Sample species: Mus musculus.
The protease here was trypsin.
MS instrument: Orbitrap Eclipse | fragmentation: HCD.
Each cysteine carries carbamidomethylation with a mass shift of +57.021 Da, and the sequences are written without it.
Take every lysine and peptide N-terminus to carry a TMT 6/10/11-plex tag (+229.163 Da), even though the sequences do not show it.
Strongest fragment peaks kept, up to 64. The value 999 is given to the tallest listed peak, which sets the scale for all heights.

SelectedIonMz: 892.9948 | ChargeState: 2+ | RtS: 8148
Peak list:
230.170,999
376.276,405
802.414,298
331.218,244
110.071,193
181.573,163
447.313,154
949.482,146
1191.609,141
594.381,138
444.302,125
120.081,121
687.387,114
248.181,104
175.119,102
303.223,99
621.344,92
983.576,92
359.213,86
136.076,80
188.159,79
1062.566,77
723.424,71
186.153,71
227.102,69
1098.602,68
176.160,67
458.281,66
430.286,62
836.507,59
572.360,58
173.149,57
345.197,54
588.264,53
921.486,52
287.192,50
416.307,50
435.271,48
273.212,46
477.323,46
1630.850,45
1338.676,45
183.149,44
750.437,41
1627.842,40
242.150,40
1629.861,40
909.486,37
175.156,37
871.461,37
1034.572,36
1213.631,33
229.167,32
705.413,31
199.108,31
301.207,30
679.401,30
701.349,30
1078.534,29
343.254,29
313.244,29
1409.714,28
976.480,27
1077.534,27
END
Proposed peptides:
  TLQDDFLEFAK (0.99)
Elemental formula: C77[13C]8H131N15[15N]2O24; Theoretical neutral mass: 1783.9762 Da; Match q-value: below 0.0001; Source protein: Protein SERAC1 (Serac1, Q3U213); Location: 568-578; Neutral mass: 1783.975 Da; Stretches of unproven order: none
Fragment assignments: y1 +K 376.276 | y2 +A 447.313 | y3 +F 594.381 | y4 +E 723.424 | y5 +L 836.507 | y6 +F 983.576 | y7 +D 1098.602 | y8 +D 1213.631 | b1 +T 331.218 | b2 +L 444.302 | b3 +Q 572.360 | b4 +D 687.387 | b5 +D 802.414 | b6 +F 949.482 | b7 +L 1062.566 | b8 +E 1191.609 | b9 +F 1338.676 | b10 +A 1409.714 | y2-NH3 430.286 | y4-H2O 705.413 | a1 303.223 | a2 416.307 | a6 921.486 | a7 1034.572 | int. LQ 242.150 | imm F 120.081 | tag ion 230.170